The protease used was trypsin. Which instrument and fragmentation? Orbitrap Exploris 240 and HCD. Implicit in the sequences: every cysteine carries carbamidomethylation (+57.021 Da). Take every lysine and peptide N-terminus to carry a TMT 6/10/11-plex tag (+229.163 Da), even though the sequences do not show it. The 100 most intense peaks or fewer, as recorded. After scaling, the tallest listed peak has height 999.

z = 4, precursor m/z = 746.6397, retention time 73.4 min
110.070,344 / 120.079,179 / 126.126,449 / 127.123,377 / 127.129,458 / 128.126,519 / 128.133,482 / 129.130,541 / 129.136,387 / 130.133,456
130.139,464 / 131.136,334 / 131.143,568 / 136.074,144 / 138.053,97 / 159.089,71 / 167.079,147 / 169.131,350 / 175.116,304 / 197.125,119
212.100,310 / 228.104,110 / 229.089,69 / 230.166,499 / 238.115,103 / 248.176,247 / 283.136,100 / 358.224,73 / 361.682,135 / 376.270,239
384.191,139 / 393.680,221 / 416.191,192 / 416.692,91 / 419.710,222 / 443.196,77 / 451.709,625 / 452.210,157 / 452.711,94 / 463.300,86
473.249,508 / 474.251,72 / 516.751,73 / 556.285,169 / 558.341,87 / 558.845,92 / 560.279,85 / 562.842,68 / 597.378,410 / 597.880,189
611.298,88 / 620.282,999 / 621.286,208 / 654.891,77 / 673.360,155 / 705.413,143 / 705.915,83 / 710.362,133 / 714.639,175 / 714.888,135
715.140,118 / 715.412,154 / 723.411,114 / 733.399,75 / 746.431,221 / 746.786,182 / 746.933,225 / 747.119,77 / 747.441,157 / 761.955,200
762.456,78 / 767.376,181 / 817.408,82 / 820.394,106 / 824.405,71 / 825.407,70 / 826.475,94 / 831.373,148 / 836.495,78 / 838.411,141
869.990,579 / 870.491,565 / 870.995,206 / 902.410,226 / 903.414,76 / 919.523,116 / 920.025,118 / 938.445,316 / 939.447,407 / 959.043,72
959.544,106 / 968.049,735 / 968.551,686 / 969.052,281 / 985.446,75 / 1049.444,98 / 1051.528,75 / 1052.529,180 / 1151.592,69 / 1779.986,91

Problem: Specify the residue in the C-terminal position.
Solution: Arginine (R)

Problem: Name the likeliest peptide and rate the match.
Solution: QDM[Oxidation]PNAM[Oxidation]PVSELTDKLGLQHLR (near certain)

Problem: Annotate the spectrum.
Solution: immonium H 110.070, reporter ion 126.126, reporter ion 127.123, reporter ion 127.129, reporter ion 128.126, reporter ion 128.133, reporter ion 129.130, reporter ion 129.136, reporter ion 130.133, reporter ion 130.139, reporter ion 131.136, reporter ion 131.143, y(1) 175.116, intact tag 230.166, int PNA 283.136, b(1) 358.224, b(2) 473.249, b(2) isotope 474.251, b(3)-CH4SO 556.285, y(8)++ 597.378, y(8)++ isotope 597.880, b(3) 620.282, b(3) isotope 621.286, y(9)++ 654.891, y(10)++ 705.413, y(10)++ isotope 705.915, y(6) 723.411, y(11)++ 761.955, y(11)++ isotope 762.456, b(5)-CH4SO 767.376, y(12)++ 826.475, b(5) 831.373, y(7) 836.495, b(6)-CH4SO 838.411, y(13)++ 869.990, y(13)++ isotope 870.491, y(13)++ 2nd isotope 870.995, b(6) 902.410, b(6) isotope 903.414, y(14)++ 919.523, y(14)++ isotope 920.025, y(15)-H2O++ 959.043, y(15)-NH3++ 959.544, y(15)++ 968.049, y(15)++ isotope 968.551, y(15)++ 2nd isotope 969.052, b(7)-CH4SO 985.446, b(7) 1049.444

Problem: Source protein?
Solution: ADP-ribosylation factor 5 (Arf5, P84084), residues 128 to 149.

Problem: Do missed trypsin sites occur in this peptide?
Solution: Missed after K15; count 1.

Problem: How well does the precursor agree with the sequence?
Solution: Referenced to the computed m/z of 746.6491, the error is -12.6 ppm.

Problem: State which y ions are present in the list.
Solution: y1, y6, y7, y8, y9, y10, y11, y12, y13, y14 and y15.